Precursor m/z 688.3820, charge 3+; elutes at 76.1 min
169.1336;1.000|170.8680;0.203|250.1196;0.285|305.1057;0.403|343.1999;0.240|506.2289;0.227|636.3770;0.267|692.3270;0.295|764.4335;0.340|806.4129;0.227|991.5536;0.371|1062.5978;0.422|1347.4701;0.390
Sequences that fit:
#1 VSNYLDLPVANLQTQLFK, 90%
Formula: C95H151N23O28 | Monoisotopic mass: 2062.1099 Da | Precursor error: +6.9 ppm | Backbone bonds with an ion: 5 of 17 | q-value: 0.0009 | From protein: Nucleoporin NUP188 (SMACR_02230, A0A8S8ZMT2) | Protein positions: 1042-1059 | Organism: Sordaria macrospora | Order not fixed by the main ion series: V1-D6, L7-V9, N11-L12, T14-K18
Ions assigned: [(343.1999, "LQT internal"), (506.2289, "NYLD internal"), (636.3770, "y5"), (692.3270, "b6"), (764.4335, "y6"), (991.5536, "y8"), (1062.5978, "y9")]

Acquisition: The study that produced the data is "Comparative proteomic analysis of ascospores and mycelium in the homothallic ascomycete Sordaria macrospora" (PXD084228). The sample analysed here came from Sordaria macrospora. Sample conditions: genotype: wild type; medium: SWG medium. Proteolysis was carried out with trypsin. Acquired on Q Exactive HF with HCD.